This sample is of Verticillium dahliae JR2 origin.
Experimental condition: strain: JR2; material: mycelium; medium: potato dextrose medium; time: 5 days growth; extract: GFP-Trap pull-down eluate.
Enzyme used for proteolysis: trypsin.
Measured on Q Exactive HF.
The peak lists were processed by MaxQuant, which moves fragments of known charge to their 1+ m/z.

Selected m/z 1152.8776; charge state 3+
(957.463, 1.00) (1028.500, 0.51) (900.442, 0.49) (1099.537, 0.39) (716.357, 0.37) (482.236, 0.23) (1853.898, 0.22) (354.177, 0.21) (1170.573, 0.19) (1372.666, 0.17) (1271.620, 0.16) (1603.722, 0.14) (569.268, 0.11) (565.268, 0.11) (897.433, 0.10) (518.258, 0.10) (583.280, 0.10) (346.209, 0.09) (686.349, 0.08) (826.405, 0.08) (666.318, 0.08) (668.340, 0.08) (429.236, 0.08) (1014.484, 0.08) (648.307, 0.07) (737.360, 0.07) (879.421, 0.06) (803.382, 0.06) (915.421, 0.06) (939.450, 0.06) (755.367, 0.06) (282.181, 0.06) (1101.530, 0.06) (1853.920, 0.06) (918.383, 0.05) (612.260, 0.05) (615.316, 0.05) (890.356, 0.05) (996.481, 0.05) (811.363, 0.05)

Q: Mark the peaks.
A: {"y3": 346.209, "y5": 518.258, "y7": 716.357, "y8": 803.382, "y9": 900.442, "y10": 957.463, "y11": 1028.500, "y12": 1099.537, "y13": 1170.573, "y14": 1271.620, "y15": 1372.666, "y19": 1853.898, "b4": 429.236, "b5": 615.316, "b6": 686.349, "b9": 915.421, "b10": 1014.484, "b11": 1101.530, "b17": 1603.722, "y10-H2O": 939.450, "b3-H2O": 282.181, "b6-H2O": 668.340, "b10-H2O": 996.481, "internal PQQ": 354.177, "internal PQQQ": 482.236, "internal PQQQT": 583.280}

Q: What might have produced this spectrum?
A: VTVEWAN[+0.9840]GGVSGSSGDVPQQQTTAAAGPSPTGDAQK
Estimated confidence: probable, 95%